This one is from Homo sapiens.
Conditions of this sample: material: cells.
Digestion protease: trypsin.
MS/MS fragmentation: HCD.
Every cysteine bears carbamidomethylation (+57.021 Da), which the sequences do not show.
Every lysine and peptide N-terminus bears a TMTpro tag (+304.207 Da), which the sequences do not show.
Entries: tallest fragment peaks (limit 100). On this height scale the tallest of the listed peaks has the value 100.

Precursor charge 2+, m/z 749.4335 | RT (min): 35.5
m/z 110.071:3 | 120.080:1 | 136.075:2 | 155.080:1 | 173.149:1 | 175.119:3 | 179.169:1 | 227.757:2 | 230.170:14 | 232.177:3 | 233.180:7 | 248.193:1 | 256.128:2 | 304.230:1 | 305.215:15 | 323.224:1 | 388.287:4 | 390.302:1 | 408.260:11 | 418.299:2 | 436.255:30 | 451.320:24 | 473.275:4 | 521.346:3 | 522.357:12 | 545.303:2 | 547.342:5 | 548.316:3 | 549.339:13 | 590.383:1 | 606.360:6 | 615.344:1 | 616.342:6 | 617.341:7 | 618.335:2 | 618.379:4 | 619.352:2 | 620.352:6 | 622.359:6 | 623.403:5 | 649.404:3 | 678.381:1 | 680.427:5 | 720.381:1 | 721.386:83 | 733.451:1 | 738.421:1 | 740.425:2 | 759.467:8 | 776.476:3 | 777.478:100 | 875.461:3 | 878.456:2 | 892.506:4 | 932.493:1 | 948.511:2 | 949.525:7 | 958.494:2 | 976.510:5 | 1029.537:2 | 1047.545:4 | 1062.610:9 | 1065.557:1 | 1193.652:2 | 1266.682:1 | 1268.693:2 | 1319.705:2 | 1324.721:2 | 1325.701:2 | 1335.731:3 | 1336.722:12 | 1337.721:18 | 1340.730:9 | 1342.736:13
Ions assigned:
y_1	451.320
y_2	522.357
y_3	623.403
y_4	680.427
y_5	777.478
y_6	892.506
y_7	949.525
y_8	1062.610
b_1	436.255
b_2	549.339
b_3	606.360
b_4	721.386
b_6	875.461
b_7	976.510
b_8	1047.545
y_5-H2O	759.467
y_7-NH3	932.493
b_7-H2O	958.494
b_8-H2O	1029.537
a_1	408.260
a_2	521.346
a_7	948.511
prec-H2O++	740.425
int(PG)	155.080
int(PGT)	256.128
intact tag	305.215
Candidates:
* MLGDPGTAK, 99%
Mods: only the fixed ones | Formula: C53[13C]14H114N12[15N]4O19S | Error: +0.4 ppm | Bond coverage: 8 of 8 | From protein: DNA replication licensing factor MCM5 (MCM5, P33992) | Residues: 379-387 | Taxon: Homo sapiens | Neutral mass: 1496.852 Da | Termini: one end was not made by the enzyme